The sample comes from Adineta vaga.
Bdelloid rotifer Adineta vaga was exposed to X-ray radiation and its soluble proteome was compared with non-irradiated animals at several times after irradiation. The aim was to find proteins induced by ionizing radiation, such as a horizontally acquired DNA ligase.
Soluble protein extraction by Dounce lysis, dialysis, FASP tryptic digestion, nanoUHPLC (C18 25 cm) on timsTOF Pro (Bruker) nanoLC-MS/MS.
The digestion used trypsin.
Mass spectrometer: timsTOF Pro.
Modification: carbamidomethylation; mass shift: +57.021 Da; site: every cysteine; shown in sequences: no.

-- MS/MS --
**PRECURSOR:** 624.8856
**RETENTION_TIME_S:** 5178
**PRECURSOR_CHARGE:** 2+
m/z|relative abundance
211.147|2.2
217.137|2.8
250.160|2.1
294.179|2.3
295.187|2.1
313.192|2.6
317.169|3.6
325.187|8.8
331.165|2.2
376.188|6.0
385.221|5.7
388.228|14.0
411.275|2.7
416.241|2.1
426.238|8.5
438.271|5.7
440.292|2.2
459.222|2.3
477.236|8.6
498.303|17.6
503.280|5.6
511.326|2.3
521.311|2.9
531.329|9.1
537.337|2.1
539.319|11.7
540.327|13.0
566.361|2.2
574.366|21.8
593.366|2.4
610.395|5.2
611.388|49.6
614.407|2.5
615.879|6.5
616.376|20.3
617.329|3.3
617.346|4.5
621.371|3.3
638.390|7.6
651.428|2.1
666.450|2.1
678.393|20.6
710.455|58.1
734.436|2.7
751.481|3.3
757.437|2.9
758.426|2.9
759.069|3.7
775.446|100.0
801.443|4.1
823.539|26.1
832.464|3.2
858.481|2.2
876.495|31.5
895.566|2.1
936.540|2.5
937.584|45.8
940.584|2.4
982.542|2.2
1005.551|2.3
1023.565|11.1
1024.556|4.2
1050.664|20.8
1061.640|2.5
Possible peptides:
#1 TPLNLVLILD(-h2o)R	45%
#2 TPLNIVLILD(-h2o)R	45%
Assignments, assuming the first:
  211.15 PL internal
  294.18 b3-H2O
  325.19 PLN internal
  385.22 y3
  426.24 b4
  438.27 PLNL internal
  498.30 y4
  511.33 a5
  521.31 b5-H2O
  537.34 PLNLV internal
  539.32 b5
  574.37 y10++
  610.40 a6
  611.39 y5
  615.88 p-H2O++
  616.38 p-NH3++
  621.37 b6-NH3
  638.39 b6
  710.46 y6
  734.44 b7-NH3
  751.48 b7
  823.54 y7
  937.58 y8
  1050.66 y9